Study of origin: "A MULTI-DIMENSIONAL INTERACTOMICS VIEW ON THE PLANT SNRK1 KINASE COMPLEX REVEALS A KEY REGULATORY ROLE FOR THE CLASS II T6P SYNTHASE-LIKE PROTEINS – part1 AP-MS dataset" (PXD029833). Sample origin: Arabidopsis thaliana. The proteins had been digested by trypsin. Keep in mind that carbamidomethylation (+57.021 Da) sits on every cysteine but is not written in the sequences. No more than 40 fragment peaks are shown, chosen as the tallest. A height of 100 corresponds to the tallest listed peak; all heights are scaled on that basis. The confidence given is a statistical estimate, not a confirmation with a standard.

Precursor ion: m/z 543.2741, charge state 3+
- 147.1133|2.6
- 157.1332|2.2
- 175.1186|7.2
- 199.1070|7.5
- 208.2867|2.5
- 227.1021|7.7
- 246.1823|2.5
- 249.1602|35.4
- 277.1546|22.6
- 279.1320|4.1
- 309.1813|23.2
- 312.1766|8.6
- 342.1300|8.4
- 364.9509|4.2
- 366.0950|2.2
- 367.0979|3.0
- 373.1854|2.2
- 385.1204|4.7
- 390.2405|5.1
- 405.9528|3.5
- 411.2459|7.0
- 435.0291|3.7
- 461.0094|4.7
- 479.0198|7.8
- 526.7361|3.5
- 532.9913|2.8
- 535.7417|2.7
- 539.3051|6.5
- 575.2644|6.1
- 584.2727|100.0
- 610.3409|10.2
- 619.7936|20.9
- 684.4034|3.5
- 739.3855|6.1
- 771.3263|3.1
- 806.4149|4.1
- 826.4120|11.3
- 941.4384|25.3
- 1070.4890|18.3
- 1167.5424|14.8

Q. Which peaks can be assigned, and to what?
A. 584.2727: y10++; 249.1602: a2+; 941.4384: y8+; 277.1546: b2+; 619.7936: y11++; 1070.4890: y9+; 1167.5424: y10+; 826.4120: y7+; 610.3409: y5+; 312.1766: y2+; 342.1300: internal PED; 227.1021: internal PE; 199.1070: internal PE-CO; 175.1186: y1+; 411.2459: y3+; 539.3051: y4+; 739.3855: y6+; 575.2644: y10-H2O++; 390.2405: b3+; 526.7361: y9-H2O++; 535.7417: y9++

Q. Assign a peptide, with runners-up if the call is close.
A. IYLAPEDSEAQVHR
Chance of being right: 99%

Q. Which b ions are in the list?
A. b2 and b3.

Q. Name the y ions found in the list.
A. y1, y2, y3, y4, y5, y6, y7, y8, y9, y10 and y11.

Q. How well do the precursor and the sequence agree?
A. Calculated m/z: 543.2740; error: +0.2 ppm.

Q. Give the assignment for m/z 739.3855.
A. m/z: 739.3855 | Ion: y6+ | Description: the last 6 residues (EAQVHR), charge 1+